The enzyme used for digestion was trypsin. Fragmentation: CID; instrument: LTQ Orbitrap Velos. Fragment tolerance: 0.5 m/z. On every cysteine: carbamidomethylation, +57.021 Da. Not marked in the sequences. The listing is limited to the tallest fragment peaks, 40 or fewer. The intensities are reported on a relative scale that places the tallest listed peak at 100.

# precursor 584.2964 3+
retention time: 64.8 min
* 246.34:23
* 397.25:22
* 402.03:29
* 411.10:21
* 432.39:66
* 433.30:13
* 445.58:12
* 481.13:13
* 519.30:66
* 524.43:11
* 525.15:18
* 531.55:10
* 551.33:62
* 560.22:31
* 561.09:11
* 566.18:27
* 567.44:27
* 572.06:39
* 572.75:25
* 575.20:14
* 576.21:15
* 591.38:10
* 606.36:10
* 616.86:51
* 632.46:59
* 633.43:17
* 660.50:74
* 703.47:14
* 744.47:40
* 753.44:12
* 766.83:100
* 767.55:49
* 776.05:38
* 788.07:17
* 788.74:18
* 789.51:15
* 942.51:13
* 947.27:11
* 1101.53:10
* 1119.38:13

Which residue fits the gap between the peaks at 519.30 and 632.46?
The two peaks differ by 113.16; this matches leucine or isoleucine (L/I), residue mass 113.08.

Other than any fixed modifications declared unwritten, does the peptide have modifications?
The answer is no.

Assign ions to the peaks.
[(246.34, "y2"), (432.39, "y3"), (519.30, "y4"), (632.46, "y5"), (703.47, "y6"), (481.13, "y9++"), (776.05, "y14++"), (525.15, "b10++"), (560.22, "b11++"), (616.86, "b12++"), (660.50, "b13++"), (753.44, "b14++"), (1101.53, "b11-H2O"), (551.33, "b11-H2O++"), (744.47, "b14-H2O++"), (433.30, "y3 isotope"), (633.43, "y5 isotope")]

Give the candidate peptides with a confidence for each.
TVDFNDVVGTALSWAR (0.99)